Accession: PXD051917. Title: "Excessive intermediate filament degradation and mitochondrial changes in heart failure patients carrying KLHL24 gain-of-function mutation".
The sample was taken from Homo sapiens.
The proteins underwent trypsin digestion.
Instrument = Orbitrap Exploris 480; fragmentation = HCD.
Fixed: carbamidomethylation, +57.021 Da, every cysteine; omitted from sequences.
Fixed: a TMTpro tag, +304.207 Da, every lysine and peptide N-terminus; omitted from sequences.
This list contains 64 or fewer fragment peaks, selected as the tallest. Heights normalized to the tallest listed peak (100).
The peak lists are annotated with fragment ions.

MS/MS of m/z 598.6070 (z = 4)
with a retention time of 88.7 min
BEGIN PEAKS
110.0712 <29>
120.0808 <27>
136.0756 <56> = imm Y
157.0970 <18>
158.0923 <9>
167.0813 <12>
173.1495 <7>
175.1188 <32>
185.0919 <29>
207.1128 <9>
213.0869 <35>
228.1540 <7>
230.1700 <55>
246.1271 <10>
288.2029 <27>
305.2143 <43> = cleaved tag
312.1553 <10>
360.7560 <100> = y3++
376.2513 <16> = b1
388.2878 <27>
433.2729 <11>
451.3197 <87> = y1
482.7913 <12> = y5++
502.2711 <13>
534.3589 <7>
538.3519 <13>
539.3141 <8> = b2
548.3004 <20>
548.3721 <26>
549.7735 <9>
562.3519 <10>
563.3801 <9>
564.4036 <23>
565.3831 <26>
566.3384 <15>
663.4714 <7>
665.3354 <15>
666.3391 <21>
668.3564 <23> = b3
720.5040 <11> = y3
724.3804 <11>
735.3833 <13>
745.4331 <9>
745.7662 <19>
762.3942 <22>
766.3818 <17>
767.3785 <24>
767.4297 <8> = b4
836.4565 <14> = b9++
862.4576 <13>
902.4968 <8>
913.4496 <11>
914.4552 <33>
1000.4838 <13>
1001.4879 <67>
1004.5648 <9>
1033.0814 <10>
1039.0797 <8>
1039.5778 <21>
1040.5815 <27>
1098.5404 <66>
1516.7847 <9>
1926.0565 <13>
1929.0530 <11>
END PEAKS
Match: AYEVLKDEDLRK
Match confidence: 0.99
Alternative assignments: none
PTMs: only the fixed ones | Molecular formula: C89[13C]21H182N20[15N]6O31 | Mass error: -0.1 ppm | Backbone bonds with an ion: 7 of 11 | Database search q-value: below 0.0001 | Organism: Homo sapiens | Precursor neutral mass: 2390.399 Da